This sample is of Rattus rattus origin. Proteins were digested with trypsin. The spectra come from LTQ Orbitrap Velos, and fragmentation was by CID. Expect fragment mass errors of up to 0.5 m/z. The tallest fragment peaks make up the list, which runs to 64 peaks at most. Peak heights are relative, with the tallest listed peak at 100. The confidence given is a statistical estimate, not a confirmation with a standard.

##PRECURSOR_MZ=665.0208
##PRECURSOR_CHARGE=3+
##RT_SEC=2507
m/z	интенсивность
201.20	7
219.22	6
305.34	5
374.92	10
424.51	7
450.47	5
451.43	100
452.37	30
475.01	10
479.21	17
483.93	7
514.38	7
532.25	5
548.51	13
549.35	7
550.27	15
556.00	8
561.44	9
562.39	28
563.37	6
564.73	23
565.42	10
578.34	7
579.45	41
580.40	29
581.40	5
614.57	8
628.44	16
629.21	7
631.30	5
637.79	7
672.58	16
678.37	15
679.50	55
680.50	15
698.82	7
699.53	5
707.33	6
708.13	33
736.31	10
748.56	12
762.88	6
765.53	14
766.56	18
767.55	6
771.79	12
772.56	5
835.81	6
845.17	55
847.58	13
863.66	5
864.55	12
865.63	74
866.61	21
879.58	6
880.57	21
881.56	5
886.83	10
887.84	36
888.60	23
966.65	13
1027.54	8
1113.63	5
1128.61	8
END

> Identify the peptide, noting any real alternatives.
(itraq8)-FQVSVTM(ox)DDAQK(itraq8)
Probability correct: 99%

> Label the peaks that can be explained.
y1 at 451.43; b6-H2O++ at 475.01; b6++ at 483.93; y6++ at 514.38; b7-H2O++ at 548.51; y7-H2O++ at 556.00; y2-H2O at 561.44; b2-H2O or y2-NH3 at 562.39; y7++ at 564.73; y2 at 579.45; y8++ at 614.57; b9++ at 672.58; b3 at 679.50; b3 M+1 at 680.50; b10++ at 708.13; b4-H2O at 748.56; y4 at 765.53; b4 at 766.56; b4 M+1 at 767.55; y11++ or b11++ at 771.79; b5-H2O at 847.58; b5 at 865.63; b5 M+1 at 866.61; y5 at 880.57; y5 M+1 at 881.56; b6 at 966.65; y6 at 1027.54; b7 at 1113.63; y7 at 1128.61

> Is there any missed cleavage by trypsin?
Zero missed sites.